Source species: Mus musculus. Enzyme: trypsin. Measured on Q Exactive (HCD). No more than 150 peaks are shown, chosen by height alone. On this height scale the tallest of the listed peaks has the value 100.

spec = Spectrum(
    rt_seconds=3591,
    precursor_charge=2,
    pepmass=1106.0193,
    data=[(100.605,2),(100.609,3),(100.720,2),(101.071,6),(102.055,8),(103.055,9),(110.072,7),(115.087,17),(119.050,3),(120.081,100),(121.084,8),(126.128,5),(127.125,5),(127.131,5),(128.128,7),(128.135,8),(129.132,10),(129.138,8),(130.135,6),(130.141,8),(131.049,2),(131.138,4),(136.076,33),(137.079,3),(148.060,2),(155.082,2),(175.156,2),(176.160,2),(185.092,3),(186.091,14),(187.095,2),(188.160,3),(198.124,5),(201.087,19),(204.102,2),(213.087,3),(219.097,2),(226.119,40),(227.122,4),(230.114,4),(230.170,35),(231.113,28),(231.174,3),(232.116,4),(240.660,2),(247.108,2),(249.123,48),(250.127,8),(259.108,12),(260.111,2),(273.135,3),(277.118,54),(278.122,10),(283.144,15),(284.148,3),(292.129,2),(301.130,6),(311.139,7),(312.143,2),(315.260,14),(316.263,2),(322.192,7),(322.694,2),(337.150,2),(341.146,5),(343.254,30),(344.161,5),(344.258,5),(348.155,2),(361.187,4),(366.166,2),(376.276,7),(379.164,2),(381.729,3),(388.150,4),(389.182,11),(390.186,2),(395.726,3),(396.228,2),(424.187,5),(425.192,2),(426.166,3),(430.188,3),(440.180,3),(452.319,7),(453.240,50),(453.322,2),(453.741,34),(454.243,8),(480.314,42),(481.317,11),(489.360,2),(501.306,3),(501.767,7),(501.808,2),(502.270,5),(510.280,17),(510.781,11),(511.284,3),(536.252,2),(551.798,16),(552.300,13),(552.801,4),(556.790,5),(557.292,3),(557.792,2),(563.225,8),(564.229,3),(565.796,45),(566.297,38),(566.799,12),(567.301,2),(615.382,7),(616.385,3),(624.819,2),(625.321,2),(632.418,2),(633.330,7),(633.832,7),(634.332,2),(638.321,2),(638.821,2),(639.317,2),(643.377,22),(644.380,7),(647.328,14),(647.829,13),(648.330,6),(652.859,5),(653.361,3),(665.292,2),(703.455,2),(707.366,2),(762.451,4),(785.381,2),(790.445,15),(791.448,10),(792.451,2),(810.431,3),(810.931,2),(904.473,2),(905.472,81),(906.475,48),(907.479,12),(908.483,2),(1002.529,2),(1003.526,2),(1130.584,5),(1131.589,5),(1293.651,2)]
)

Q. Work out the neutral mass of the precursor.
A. 2210.024 Da [(m/z − 1.00728) × 2].

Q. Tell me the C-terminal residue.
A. Alanine, i.e. A.

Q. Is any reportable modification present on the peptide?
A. Yes, a TMT 6/10/11-plex tag on the N-terminus.

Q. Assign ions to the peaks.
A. 219.097 is y2; 366.166 is y3; 343.254 is b1; 480.314 is b2; 643.377 is b3; 790.445 is b4; 905.472 is b5; 1002.529 is b6; 1130.584 is b7; 565.796 is b7++; 1293.651 is b8; 647.328 is b8++; 785.381 is b10++; 201.087 is y2-H2O; 348.155 is y3-H2O; 556.790 is b7-H2O++; 638.321 is b8-H2O++; 315.260 is a1; 452.319 is a2; 615.382 is a3; 762.451 is a4; 185.092 is int(DP-CO); 198.124 is int(PQ-CO); 213.087 is int(DP); 226.119 is int(PQ); 249.123 is int(FE-CO); 259.108 is int(FE-H2O); 273.135 is int(HY-CO); 277.118 is int(FE); 283.144 is int(YF-CO); 292.129 is int(QY); 301.130 is int(HY); 311.139 is int(YF); 341.146 is int(DPQ); 389.182 is int(PQY); 424.187 is int(FEF); 426.166 is int(YFD); 440.180 is int(YFE); 536.252 is int(PQYF); 563.225 is int(HYFD); 665.292 is int(PQYFE); 101.071 is imm. Q; 102.055 is imm. E; 110.072 is imm. H; 120.081 is imm. F; 136.076 is imm. Y; 230.170 is intact tag; 126.128 is reporter ion; 127.125 is reporter ion; 127.131 is reporter ion; 128.128 is reporter ion; 128.135 is reporter ion; 129.132 is reporter ion; 129.138 is reporter ion; 130.135 is reporter ion; 130.141 is reporter ion; 131.138 is reporter ion; 121.084 is imm. F isotope; 137.079 is imm. Y isotope; 227.122 is int(PQ) isotope; 231.174 is intact tag isotope; 250.127 is int(FE-CO) isotope; 260.111 is int(FE-H2O) isotope; 278.122 is int(FE) isotope; 284.148 is int(YF-CO) isotope; 312.143 is int(YF) isotope; 316.263 is a1 isotope; 344.258 is b1 isotope; 390.186 is int(PQY) isotope; 425.192 is int(FEF) isotope; 453.322 is a2 isotope; 481.317 is b2 isotope; 557.292 is b7-H2O++ isotope; 557.792 is b7-H2O++ 2nd isotope; 564.229 is int(HYFD) isotope; 566.297 is b7++ isotope; 566.799 is b7++ 2nd isotope; 567.301 is b7++ 3rd isotope; 616.385 is a3 isotope; 638.821 is b8-H2O++ isotope; 639.317 is b8-H2O++ 2nd isotope; 644.380 is b3 isotope; 647.829 is b8++ isotope; 648.330 is b8++ 2nd isotope; 791.448 is b4 isotope; 792.451 is b4 2nd isotope; 906.475 is b5 isotope; 907.479 is b5 2nd isotope; 908.483 is b5 3rd isotope; 1003.526 is b6 isotope; 1131.589 is b7 isotope

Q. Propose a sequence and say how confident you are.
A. [TMT6plex]-IHYFDPQYFEFEFEA
Posterior probability: 0.99

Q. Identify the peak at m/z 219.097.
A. Ion y2 is the peak at m/z 219.097: the last 2 residues (EA), charge 1+.